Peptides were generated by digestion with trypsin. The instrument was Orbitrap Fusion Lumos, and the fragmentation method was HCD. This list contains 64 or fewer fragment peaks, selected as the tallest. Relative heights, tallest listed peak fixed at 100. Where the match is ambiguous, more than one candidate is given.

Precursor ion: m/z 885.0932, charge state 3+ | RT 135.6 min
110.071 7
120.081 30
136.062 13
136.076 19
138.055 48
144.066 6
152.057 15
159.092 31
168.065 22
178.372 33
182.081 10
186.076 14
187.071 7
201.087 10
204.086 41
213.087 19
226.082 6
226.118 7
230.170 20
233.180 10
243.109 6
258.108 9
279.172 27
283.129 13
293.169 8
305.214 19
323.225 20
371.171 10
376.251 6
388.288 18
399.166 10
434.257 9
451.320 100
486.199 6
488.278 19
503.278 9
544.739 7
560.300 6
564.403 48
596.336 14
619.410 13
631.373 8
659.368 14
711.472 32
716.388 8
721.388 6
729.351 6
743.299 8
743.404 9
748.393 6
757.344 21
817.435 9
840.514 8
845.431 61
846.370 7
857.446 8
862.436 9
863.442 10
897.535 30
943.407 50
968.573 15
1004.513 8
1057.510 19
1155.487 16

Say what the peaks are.
  451.32 y1 +K(tmtpro)
  564.40 y2 +L
  711.47 y3 +F
  840.51 y4 +E
  897.54 y5 +G
  968.57 y6 +A
  434.26 b1 +(tmtpro)-E
  757.34 b4 +S(ph)GV
  943.41 b6 +GE
  1155.49 b8 +PD
  503.28 b2-H3PO4
  560.30 b3-H3PO4
  659.37 b4-H3PO4
  716.39 b5-H3PO4
  845.43 b6-H3PO4
  1057.51 b8-H3PO4
  729.35 a4
  187.07 internal-GE
  201.09 internal-AE
  213.09 internal-PD
  258.11 internal-GAE
  399.17 internal-PDW
  486.20 internal-PDWS
  120.08 immonium F
  159.09 immonium W
  305.21 intact tag

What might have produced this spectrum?
(tmtpro)-ES(ph)GVGEPDWSGAEAGEFLK(tmtpro) (prob. 0.99)

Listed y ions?
y1, y2, y3, y4, y5 and y6.